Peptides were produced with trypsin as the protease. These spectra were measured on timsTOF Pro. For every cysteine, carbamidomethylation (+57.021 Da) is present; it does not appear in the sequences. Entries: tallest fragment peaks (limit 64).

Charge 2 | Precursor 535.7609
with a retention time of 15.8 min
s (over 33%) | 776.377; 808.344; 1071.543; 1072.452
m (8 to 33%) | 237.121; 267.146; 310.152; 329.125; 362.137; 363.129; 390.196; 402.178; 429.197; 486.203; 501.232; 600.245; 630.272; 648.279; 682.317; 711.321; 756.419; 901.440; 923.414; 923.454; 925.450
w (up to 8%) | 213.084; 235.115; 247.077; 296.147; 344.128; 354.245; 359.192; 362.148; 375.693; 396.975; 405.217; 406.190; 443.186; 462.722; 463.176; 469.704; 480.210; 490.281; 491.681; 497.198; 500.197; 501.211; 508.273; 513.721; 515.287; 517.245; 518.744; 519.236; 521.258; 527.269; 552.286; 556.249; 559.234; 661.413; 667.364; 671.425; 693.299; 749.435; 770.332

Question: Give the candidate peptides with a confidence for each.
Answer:
1. FFKEEQDK 0.99

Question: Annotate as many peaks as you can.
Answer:
776.377,y6
648.279,y5
923.454,y7
267.146,a2
390.196,y3
630.272,y5-H2O
501.232,y4-H2O
519.236,y4
552.286,b4

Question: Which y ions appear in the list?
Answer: y3, y4, y5, y6 and y7.

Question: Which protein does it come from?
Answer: Ring hydroxylating dioxygenase, alpha-subunit (CCNA_03222, A0A0H3CB50), residues 49 to 56.

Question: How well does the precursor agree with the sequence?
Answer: With a calculated m/z of 535.7613, the error comes to -0.7 ppm.